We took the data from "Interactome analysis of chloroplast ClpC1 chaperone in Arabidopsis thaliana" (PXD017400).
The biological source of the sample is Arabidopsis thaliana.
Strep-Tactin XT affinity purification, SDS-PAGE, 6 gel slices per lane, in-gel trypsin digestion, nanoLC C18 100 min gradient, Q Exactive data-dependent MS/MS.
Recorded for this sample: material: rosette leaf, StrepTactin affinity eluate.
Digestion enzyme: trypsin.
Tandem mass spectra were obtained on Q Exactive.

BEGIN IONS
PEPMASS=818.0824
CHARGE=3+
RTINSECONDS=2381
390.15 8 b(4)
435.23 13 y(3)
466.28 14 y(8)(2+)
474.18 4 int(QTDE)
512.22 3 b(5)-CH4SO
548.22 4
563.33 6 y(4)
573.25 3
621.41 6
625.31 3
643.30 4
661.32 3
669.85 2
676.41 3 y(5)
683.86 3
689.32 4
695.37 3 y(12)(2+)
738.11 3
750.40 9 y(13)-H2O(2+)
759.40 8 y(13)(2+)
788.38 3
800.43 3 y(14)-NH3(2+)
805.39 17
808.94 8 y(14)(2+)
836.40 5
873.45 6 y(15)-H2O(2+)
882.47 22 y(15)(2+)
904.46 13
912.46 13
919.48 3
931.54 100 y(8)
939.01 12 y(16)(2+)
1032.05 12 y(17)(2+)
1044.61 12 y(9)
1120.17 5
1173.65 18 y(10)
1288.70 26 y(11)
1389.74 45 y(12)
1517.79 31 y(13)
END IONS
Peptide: GM(ox)NAWLFVQTDEIPSAIKPYR
Posterior probability: 99%
Chemical formula: C112H170N28O32S
Precursor error: -0.1 ppm
Cleavages seen: 13 of 20
Observed mass: 2451.225 Da
Stretches of unproven order: G1-A4, P14-A16, P19-R21